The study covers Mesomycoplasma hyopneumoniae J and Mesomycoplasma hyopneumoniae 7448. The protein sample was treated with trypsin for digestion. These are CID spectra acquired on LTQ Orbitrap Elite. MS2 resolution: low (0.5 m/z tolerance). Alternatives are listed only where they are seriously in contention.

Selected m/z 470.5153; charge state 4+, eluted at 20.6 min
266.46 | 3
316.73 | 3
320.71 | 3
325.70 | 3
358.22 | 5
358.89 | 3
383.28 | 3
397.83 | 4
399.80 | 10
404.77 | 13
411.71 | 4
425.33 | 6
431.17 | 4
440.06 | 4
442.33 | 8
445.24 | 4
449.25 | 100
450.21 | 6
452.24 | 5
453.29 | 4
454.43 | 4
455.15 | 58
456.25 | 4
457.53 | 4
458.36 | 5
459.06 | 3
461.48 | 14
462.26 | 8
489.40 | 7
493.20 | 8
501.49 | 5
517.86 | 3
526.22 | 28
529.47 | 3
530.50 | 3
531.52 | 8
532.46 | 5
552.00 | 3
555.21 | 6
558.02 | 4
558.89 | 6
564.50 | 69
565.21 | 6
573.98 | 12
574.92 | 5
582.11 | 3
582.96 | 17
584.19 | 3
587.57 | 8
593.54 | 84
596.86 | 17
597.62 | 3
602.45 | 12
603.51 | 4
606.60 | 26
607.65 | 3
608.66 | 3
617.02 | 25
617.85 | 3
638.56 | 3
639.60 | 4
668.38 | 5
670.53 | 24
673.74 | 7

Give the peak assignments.
404.77 y11 3+, 489.40 y4, 526.22 y15 3+, 564.50 y16 3+, 573.98 b12-H2O 2+, 582.96 b12 2+, 593.54 y17 3+, 602.45 y5, 603.51 y5 isotope, 606.60 y11 2+, 668.38 b7, 670.53 y13 2+

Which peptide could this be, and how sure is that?
TSDVHGAPLGNDILTLKK (99%)

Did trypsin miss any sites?
n = 1; after K17.

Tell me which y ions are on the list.
y4, y5, y11, y13, y15, y16 and y17.

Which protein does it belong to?
transketolase (tkt, Q4A9Q9, Mesomycoplasma hyopneumoniae), residues 251 to 268.